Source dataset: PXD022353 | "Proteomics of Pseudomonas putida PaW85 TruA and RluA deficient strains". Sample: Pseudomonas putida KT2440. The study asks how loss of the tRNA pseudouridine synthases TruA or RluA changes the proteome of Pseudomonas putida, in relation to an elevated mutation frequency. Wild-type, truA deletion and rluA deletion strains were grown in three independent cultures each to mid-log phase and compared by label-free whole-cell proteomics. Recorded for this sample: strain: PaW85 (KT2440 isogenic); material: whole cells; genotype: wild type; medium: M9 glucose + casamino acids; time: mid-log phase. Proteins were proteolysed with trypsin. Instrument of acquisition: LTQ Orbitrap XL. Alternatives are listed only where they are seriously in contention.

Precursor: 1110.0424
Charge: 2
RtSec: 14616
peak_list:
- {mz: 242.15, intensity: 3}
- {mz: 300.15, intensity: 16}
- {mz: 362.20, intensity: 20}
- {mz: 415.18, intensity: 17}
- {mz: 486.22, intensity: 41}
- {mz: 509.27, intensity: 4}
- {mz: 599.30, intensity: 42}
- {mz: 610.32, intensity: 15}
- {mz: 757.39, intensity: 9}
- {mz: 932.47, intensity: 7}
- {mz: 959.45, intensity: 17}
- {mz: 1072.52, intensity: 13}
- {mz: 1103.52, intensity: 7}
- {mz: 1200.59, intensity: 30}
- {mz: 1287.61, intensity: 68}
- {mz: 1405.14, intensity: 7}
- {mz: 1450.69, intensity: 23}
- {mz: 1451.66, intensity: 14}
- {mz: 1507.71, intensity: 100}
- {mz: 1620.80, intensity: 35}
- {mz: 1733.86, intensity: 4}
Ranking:
- ADVEALLGYSGALSDFTFSAGK, probability 0.99
Modified residues: none; Error: -4.1 ppm; Share of listed intensity explained: 94%; Backbone bonds with an ion: 13 of 21; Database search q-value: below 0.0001; Source protein: Phenylalanine--tRNA ligase beta subunit (pheT, Q88K22); Residues: 617-638; Species: Pseudomonas putida; Neutral mass: 2218.070 Da
Fragment matches: GAL internal at 242.15 | VEA internal at 300.15 | y4 at 362.20 | b4 at 415.18 | b5 at 486.22 | y5 at 509.27 | b6 at 599.30 | y6 at 610.32 | y7 at 757.39 | b9 at 932.47 | y9 at 959.45 | y10 at 1072.52 | y12 at 1200.59 | y13 at 1287.61 | y14 at 1450.69 | y15 at 1507.71 | y16 at 1620.80 | y17 at 1733.86